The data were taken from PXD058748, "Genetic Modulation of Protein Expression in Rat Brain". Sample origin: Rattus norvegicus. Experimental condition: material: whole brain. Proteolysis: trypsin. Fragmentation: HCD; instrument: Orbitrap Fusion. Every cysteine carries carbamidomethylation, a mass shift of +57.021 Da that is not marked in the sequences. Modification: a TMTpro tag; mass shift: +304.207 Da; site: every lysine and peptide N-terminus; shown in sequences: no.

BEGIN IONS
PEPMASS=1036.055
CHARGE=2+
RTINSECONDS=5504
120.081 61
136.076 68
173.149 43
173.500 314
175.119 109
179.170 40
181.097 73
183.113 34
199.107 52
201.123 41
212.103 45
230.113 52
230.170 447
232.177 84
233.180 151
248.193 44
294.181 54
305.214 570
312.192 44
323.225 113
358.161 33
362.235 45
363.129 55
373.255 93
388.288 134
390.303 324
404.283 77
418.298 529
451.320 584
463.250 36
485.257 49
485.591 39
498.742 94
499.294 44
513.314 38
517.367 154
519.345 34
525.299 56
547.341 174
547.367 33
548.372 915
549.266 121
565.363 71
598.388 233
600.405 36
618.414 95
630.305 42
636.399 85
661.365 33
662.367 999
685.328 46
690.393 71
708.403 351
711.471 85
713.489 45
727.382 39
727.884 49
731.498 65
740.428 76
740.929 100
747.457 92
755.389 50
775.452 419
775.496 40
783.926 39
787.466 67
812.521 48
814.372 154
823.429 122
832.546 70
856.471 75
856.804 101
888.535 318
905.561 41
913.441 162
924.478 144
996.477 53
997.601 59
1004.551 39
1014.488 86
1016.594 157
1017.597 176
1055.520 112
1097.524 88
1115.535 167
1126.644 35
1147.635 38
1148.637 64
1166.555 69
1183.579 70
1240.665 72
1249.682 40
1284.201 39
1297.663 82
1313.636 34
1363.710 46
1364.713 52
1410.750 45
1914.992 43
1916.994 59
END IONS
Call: LEDIIQMTDCPK [0.99]
Modifications: only the fixed ones | Theoretical neutral mass: 2070.0986 Da | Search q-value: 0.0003 | Precursor neutral mass: 2070.095 Da | Order taken from the database: none
Annotation: 305.21 whole tag, 358.16 int EDI, 390.30 a1, 418.30 b1, 451.32 y1, 519.35 a2, 547.34 b2, 548.37 y2, 662.37 b3, 690.39 y3-H2O, 708.40 y3, 747.46 a4, 775.45 b4, 823.43 y4, 888.54 b5, 924.48 y5, 1016.59 b6, 1017.60 b6 M+1, 1055.52 y6, 1147.64 b7, 1166.56 y7-NH3, 1183.58 y7, 1363.71 b9, 1364.71 b9 M+1
Probably co-isolated: GYCEVTTPTLVQTQVEGGATLFK, 3+, precursor 1036.56. Ions: 525.30 b2, 598.39 y2, 685.33 b3, 711.47 y3, 812.52 y4, 814.37 b4, 913.44 b5, 997.60 y7, 1014.49 b6, 1115.54 b7, 1126.64 y8, 1313.64 b9